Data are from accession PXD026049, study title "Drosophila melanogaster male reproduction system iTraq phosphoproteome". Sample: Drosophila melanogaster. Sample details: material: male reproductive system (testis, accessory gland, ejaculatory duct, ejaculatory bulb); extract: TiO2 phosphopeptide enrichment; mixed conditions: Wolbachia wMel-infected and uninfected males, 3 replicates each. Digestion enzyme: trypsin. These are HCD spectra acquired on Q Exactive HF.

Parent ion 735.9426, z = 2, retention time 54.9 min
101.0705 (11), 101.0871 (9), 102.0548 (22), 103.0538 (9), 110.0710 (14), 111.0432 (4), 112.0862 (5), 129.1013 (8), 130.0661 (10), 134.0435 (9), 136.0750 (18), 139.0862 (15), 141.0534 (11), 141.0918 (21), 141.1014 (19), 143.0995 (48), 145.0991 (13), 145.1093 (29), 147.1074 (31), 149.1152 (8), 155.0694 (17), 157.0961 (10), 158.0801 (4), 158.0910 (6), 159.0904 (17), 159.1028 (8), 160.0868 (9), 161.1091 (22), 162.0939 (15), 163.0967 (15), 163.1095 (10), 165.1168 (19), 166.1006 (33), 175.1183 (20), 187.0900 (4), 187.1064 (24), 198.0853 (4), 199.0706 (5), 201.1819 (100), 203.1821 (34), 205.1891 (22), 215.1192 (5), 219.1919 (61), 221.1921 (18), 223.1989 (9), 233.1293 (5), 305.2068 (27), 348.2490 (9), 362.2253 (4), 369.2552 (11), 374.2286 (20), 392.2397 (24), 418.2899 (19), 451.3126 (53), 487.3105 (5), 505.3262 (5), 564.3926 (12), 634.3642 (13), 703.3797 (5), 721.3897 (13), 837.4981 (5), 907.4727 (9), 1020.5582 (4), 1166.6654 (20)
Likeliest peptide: [iTRAQ8plex]-SLESWIK[iTRAQ8plex] [confident, 99%]
Elemental formula: C54[13C]14H111N15[15N]2O18; Monoisotopic mass: 1469.8703 Da; Mass error: +0.2 ppm; Explained intensity: 20%; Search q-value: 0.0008; Observed mass: 1469.871 Da; Stretches of unproven order: none
Interpreted peaks: imm. E (102.0548), imm. W (159.0904), intact tag (305.2068), b1 (392.2397), y1 (451.3126), b2-H2O (487.3105), b2 (505.3262), y2 (564.3926), b3 (634.3642), b4-H2O (703.3797), b4 (721.3897), y4 (837.4981), b5 (907.4727), b6 (1020.5582)